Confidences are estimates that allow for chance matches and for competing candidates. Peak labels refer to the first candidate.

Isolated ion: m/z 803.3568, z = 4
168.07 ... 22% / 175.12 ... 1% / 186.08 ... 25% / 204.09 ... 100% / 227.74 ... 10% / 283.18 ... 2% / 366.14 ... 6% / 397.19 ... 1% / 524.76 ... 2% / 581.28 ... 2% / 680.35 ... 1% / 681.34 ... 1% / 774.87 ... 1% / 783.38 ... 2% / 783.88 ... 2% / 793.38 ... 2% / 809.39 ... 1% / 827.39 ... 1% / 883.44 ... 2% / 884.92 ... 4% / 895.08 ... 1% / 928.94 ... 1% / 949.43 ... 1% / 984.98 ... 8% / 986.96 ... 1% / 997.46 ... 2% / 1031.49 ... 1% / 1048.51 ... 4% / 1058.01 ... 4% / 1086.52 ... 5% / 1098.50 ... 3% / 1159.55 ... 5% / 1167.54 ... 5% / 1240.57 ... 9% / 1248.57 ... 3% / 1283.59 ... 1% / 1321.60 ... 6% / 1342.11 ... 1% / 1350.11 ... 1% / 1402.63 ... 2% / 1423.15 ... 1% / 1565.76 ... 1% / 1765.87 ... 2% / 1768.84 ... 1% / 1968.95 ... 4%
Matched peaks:
oxonium HexNAc-2H2O 168.07
y1 175.12
oxonium HexNAc-H2O 186.08
oxonium HexNAc 204.09
PGK internal 283.18
oxonium HexHexNAc 366.14
y4 581.28
y5 680.35
y14-NH3++ 774.87
y14++ 783.38
y14++ isotope 783.88
y6 809.39
Y0++ 883.44
Y1++ 984.98
y8 997.46
Y1+Fuc++ 1058.01
b11 1086.52
y9 1098.50
Y2+Fuc++ 1159.55
Y3++ 1167.54
Y4++ 1248.57
y11 1283.59
y14 1565.76
Y0 1765.87
Y1 1968.95
Ranking:
1. ISPGKN(HexNAc4Hex3Fuc1)ATGMEVGWYR, probability 90%
Modified residues: an N-glycan of composition HexNAc4Hex3Fuc1 on N6
Precursor error: +0.8 ppm
Explained intensity: 80%
Bonds covered: 8 of 15
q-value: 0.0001

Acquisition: Cleaved with trypsin. Fragmentation type: HCD.